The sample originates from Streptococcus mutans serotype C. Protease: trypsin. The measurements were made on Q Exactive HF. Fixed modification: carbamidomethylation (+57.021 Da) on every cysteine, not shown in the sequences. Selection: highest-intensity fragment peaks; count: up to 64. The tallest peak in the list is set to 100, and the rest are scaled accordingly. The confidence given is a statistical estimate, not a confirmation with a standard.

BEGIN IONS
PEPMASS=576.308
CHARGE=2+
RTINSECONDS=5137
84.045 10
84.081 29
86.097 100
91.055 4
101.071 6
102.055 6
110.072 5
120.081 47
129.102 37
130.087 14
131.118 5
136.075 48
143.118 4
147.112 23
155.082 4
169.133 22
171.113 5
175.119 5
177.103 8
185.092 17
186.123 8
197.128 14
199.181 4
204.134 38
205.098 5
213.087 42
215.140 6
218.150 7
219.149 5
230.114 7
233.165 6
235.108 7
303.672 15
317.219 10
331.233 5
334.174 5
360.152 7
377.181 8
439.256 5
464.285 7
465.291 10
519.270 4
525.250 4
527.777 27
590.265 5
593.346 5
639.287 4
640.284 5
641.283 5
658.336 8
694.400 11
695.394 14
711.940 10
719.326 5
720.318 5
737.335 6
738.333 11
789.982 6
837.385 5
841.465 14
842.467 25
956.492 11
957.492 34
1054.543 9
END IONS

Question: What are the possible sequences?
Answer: VPDFTQFIGK (prob. 0.99)

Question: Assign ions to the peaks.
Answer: imm Q-NH3 84.045; imm K-NH3 84.081; imm L/I 86.097; imm Q 101.071; imm F 120.081; y1-H2O+ 129.102; y1-NH3+ 130.087; y1+ 147.112; a2+ 169.133; y2-H2O+ 186.123; b2+ 197.128; y2+ 204.134; y3+ 317.219; int PDF 360.152; int FTQ 377.181; y4+ 464.285